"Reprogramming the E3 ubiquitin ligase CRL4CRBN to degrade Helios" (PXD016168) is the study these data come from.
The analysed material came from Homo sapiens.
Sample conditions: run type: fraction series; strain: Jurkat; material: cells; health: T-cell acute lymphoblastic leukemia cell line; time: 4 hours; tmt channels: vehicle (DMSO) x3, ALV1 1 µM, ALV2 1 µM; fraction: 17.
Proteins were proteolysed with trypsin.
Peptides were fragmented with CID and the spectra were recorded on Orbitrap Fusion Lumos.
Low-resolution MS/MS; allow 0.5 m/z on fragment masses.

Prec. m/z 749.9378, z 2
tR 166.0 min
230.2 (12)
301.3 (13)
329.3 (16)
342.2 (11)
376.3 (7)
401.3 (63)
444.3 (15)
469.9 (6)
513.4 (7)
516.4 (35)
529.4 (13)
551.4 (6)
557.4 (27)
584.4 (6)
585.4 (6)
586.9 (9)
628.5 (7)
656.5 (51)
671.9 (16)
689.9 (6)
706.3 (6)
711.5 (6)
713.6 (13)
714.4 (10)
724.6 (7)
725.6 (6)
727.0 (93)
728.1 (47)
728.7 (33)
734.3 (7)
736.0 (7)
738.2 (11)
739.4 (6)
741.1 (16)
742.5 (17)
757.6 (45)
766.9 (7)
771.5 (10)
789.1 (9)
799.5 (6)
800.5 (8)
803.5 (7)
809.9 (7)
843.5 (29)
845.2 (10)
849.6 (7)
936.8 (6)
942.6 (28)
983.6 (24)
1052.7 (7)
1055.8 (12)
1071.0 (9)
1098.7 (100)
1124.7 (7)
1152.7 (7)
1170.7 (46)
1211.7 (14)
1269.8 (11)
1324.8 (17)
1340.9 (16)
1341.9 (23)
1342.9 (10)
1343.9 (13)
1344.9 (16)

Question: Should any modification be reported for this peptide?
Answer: Yes. To report: a TMT 6/10/11-plex tag on the N-terminus and formylation on S2.

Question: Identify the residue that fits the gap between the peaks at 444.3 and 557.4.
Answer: The observed gap, 113.1, agrees with the residue mass of leucine or isoleucine (L/I), 113.1.

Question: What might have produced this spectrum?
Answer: {"[TMT6plex]-VS[Formyl]IVTPEDILR": "90%"}

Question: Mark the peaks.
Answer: 401.3 y3 | 516.4 y4 | 742.5 y6 | 843.5 y7 | 942.6 y8 | 1055.8 y9 | 1170.7 y10 | 329.3 b1 | 444.3 b2 | 557.4 b3 | 656.5 b4 | 757.6 b5 | 983.6 b7 | 1098.7 b8 | 1211.7 b9 | 1324.8 b10 | 724.6 y6-H2O | 1152.7 y10-H2O | 301.3 a1 | 529.4 a3 | 628.5 a4 | 741.1 prec-H2O++